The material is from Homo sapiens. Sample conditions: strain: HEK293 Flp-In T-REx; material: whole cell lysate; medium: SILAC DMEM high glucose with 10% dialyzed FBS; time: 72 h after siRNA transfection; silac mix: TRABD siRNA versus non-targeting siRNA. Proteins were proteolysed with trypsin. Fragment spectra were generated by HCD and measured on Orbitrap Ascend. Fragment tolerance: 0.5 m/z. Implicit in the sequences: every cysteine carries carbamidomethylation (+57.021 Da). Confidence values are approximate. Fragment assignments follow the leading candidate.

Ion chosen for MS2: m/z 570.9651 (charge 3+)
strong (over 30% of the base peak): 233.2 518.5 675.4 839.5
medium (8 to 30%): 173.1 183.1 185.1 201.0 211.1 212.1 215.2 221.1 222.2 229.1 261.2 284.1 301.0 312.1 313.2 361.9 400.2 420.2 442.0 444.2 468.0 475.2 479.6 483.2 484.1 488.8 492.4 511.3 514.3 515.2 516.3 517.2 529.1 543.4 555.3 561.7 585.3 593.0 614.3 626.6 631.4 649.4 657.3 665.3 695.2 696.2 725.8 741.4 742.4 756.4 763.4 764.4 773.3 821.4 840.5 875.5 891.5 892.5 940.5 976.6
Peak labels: 185.1 [y(1)]; 233.2 [a(2)]; 261.2 [b(2)]; 313.2 [y(3)]; 400.2 [y(4)]; 420.2 [y(8)²⁺]; 488.8 [y(9)²⁺]; 675.4 [y(12)²⁺]; 742.4 [y(7)]; 839.5 [y(8)]; 840.5 [y(8) 13C]; 976.6 [y(9)]
Sequence: FLTPIYHPNIDSAGR[+10.0083]
How sure: firm, 99%
Mods: a heavy SILAC label on R15
Share of listed intensity explained: 33%
Measured neutral mass: 1709.873 Da
Order not shown by the fragments: F1-L2, P4-Y6, N9-D11, A13-G14